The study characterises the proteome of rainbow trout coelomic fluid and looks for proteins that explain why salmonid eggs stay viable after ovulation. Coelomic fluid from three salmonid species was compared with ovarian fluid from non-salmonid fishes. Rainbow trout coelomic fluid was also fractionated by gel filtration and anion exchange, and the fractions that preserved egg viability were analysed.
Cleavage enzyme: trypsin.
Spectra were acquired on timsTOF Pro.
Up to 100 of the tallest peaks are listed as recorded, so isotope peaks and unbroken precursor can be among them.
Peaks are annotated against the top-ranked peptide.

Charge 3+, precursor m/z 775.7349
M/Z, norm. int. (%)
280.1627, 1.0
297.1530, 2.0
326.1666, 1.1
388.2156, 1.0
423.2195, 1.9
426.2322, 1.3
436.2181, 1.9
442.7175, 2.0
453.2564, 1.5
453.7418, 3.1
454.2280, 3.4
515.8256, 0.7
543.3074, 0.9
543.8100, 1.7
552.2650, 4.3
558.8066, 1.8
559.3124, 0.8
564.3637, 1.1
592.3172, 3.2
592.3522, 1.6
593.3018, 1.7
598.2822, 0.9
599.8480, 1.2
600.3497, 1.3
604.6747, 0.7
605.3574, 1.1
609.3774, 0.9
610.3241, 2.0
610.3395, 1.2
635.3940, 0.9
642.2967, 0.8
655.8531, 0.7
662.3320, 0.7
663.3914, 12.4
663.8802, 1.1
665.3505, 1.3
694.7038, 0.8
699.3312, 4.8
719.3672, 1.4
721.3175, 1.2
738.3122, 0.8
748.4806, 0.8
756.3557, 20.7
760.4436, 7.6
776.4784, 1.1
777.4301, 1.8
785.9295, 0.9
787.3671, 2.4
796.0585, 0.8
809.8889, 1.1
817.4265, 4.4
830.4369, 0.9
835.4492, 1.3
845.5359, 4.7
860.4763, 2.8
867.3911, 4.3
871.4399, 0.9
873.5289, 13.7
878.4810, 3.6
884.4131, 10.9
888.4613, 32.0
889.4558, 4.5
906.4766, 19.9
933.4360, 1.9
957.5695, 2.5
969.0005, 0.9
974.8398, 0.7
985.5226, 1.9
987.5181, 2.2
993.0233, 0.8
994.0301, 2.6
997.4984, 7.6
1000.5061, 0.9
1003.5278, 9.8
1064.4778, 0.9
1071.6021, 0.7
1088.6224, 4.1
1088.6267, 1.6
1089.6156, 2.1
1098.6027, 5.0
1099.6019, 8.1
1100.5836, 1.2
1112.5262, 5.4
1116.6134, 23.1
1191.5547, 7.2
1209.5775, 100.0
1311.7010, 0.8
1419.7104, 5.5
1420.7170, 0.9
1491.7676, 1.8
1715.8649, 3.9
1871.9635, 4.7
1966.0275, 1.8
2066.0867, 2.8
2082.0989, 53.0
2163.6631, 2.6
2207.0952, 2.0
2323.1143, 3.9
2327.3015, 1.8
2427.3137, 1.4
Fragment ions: 423.2195 y3, 552.2650 y4, 699.3312 y5, 756.3557 y6, 884.4131 y7, 997.4984 y8, 1112.5262 y9, 1209.5775 y10, 1419.7104 y12, 1715.8649 y15, 1871.9635 y16, 993.0233 y17++, 2082.0989 y18, 694.7038 y18+++, 454.2280 b4, 610.3241 b5, 835.4492 b7, 906.4766 b8, 453.7418 b8++, 1003.5278 b9, 1116.6134 b10, 558.8066 b10++, 867.3911 y7-NH3, 1191.5547 y10-H2O, 436.2181 b4-H2O, 592.3172 b5-H2O, 593.3018 b5-NH3, 297.1530 b5-NH3++, 817.4265 b7-H2O, 888.4613 b8-H2O, 985.5226 b9-H2O, 1098.6027 b10-H2O, 426.2322 a4, 878.4810 a8, 1088.6224 a10, 453.2564 RPQA internal, 592.3522 PIRPQ internal, 663.3914 PIRPQA internal, 559.3124 b10++ M+1, 1420.7170 y12 M+1
Peptide matches: {"ENPIRPQAPLPDLQGFEFEK": 0.99}
Modified residues: none; Elemental formula: C106H161N27O32; Monoisotopic mass: 2324.1801 Da; Explained intensity: 77%; Cleavages seen: 15 of 19; Observed mass: 2324.183 Da